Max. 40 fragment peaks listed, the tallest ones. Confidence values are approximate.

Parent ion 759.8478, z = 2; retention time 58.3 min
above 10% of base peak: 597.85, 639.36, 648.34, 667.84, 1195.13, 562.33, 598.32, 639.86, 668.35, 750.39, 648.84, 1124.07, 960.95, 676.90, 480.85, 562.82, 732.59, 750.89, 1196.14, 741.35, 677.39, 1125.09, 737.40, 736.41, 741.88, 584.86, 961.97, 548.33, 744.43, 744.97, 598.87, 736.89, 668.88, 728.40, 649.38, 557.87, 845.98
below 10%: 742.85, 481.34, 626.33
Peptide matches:
1) [TMT6plex]-HAFC[Carbamidomethyl]TDYATGF (0.99)
Mods: a TMT 6/10/11-plex tag on the N-terminus and carbamidomethylation on C4; Precursor error: -0.1 ppm; Intensity explained: 23%; Cleavages seen: 6 of 10; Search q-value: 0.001; Source protein: Nidogen-2 (NID2, Q14112); Organism: Homo sapiens; Termini: one end was not made by the enzyme; Order not shown by the fragments: H1-F3, T9-F11
Explained peaks:
557.87  y_5
584.86  b_3
744.97  b_4
750.39  prec-18^2
845.98  b_5
960.95  b_6
961.97  b_6+i
1124.07  b_7
1125.09  b_7+i
1195.13  b_8
1196.14  b_8+i

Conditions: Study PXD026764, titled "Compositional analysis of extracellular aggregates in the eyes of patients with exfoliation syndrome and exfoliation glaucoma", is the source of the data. The sample was sourced from Homo sapiens. Sample conditions: material: lens capsule; fraction: 23% acetonitrile elution step. Digest: trypsin. MS2 spectra: CID, acquired on Orbitrap Fusion. MS2 resolution: low (0.5 m/z tolerance).